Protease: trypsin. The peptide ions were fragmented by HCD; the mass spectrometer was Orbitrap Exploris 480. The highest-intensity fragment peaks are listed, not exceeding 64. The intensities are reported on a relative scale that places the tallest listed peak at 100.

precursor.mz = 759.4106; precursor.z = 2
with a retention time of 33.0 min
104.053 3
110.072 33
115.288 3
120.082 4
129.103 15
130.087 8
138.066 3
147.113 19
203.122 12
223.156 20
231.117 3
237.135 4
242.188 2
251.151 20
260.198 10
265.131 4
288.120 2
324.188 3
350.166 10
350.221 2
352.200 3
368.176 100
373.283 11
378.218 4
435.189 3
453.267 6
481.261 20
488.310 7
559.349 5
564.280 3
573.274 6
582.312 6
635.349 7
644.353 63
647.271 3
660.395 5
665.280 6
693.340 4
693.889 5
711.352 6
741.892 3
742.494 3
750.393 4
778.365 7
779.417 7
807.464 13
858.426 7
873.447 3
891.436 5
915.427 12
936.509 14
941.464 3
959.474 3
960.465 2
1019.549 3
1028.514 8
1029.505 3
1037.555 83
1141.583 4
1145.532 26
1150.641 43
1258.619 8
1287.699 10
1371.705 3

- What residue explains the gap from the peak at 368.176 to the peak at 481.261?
  The spacing of 113.085 matches leucine or isoleucine (L/I), whose residue mass is 113.084.

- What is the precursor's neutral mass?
  Take the m/z, subtract 1.00728, multiply what remains by 2, and you get 1516.807 Da.

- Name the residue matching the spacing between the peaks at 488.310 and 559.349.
  The distance between the peaks is 71.039, which fits the residue mass of alanine (A), 71.037.

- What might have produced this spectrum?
  MVHITEFTADLIK
Posterior probability: 99%
Other contenders: none

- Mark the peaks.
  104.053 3 [immonium M]
110.072 33 [immonium H]
115.288 3 [unassigned]
120.082 4 [immonium F]
129.103 15 [y1-H2O]
130.087 8 [y1-NH3]
138.066 3 [unassigned]
147.113 19 [y1]
203.122 12 [a2]
223.156 20 [int. HI-CO]
231.117 3 [b2]
237.135 4 [int. VH]
242.188 2 [y2-H2O]
251.151 20 [int. HI]
260.198 10 [y2]
265.131 4 [unassigned]
288.120 2 [int. TAD]
324.188 3 [unassigned]
350.166 10 [b3-H2O]
350.221 2 [int. VHI]
352.200 3 [int. HIT]
368.176 100 [b3]
373.283 11 [y3]
378.218 4 [unassigned]
435.189 3 [int. FTAD]
453.267 6 [a4]
481.261 20 [b4]
488.310 7 [y4]
559.349 5 [y5]
564.280 3 [unassigned]
573.274 6 [b10 2+]
582.312 6 [b5]
635.349 7 [y11-H2O 2+]
644.353 63 [y11 2+]
647.271 3 [unassigned]
660.395 5 [y6]
665.280 6 [unassigned]
693.340 4 [b6-H2O]
693.889 5 [y12 2+]
711.352 6 [b6]
741.892 3 [unassigned]
742.494 3 [unassigned]
750.393 4 [unassigned]
778.365 7 [unassigned]
779.417 7 [unassigned]
807.464 13 [y7]
858.426 7 [b7]
873.447 3 [unassigned]
891.436 5 [unassigned]
915.427 12 [unassigned]
936.509 14 [y8]
941.464 3 [b8-H2O]
959.474 3 [b8]
960.465 2 [unassigned]
1019.549 3 [y9-H2O]
1028.514 8 [unassigned]
1029.505 3 [unassigned]
1037.555 83 [y9]
1141.583 4 [unassigned]
1145.532 26 [b10]
1150.641 43 [y10]
1258.619 8 [b11]
1287.699 10 [y11]
1371.705 3 [b12]

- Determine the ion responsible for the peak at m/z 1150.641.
  You are looking at y10 at m/z 1150.641, which corresponds to the last 10 residues (ITEFTADLIK), charge 1+.